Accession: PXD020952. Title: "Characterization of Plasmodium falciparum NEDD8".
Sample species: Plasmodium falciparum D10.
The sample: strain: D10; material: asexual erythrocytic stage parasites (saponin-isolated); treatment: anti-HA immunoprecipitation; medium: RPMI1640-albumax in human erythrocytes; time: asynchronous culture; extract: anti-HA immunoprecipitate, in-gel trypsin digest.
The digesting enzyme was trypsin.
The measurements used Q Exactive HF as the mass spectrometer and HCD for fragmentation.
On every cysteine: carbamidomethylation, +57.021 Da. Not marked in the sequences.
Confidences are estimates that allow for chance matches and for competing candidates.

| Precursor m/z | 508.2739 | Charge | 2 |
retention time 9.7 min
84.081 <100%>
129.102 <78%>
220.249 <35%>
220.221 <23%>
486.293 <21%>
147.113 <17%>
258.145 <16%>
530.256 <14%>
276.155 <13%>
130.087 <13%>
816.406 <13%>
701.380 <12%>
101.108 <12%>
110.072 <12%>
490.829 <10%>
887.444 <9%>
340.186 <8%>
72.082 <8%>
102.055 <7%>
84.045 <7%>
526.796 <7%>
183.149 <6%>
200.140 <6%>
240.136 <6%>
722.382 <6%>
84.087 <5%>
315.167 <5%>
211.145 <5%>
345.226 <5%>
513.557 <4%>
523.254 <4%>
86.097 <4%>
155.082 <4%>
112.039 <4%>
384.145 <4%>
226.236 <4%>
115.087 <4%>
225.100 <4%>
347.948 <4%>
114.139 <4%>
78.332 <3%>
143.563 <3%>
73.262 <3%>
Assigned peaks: 84.045 [imm E-H2O] | 84.081 [imm K-NH3] | 86.097 [imm L/I] | 101.108 [a1] | 102.055 [imm E] | 129.102 [y1-H2O] | 130.087 [y1-NH3] | 147.113 [y1] | 200.140 [b2] | 258.145 [y2-H2O] | 276.155 [y2] | 315.167 [b3] | 340.186 [int. PIE] | 486.293 [y4] | 530.256 [b6] | 701.380 [y7] | 722.382 [b8-H2O] | 816.406 [y8] | 887.444 [y9]
Best match: KAN(deam)GGTPIEK
Probability correct: 0.99
Runners-up: none in contention
Formula: C43H74N12O16 | Mass error: -1.3 ppm | Matched intensity: 68% | Residues the ladder does not order: G4-T6, P7-I8